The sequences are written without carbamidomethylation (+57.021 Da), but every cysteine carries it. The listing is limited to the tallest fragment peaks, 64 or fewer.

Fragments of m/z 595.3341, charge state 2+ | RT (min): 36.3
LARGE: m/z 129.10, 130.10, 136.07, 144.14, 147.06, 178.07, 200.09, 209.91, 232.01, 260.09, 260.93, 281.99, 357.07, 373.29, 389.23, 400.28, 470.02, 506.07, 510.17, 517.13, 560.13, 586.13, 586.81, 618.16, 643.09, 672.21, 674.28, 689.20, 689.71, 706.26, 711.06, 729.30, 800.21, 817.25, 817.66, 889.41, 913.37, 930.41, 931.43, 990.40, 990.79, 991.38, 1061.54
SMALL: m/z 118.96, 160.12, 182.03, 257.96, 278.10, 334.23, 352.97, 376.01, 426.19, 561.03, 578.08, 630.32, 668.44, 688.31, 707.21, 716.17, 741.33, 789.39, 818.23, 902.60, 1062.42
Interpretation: KATCVEQILK - 99%
Mods: only the fixed ones; Elemental formula: C51H92N14O16S; Calculated mass: 1188.6536 Da; Bond coverage: 9 of 9; Observed mass: 1188.654 Da; Residues the ladder does not order: none
Marked peaks: 147.06 y1, 260.09 y2, 373.29 y3, 630.32 y5, 729.30 y6, 889.41 y7, 990.40 y8, 1061.54 y9, 200.09 b2, 560.13 b5, 689.20 b6, 817.25 b7, 930.41 b8, 129.10 y1-H2O, 182.03 b2-H2O, 672.21 b6-NH3, 800.21 b7-NH3, 913.37 b8-NH3, 586.13 p-H2O 2+, 931.43 b8 13C, 1062.42 y9 13C

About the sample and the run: The protease here was trypsin. Fragmentation = HCD. The fragment scans are low resolution (about ±0.5 m/z).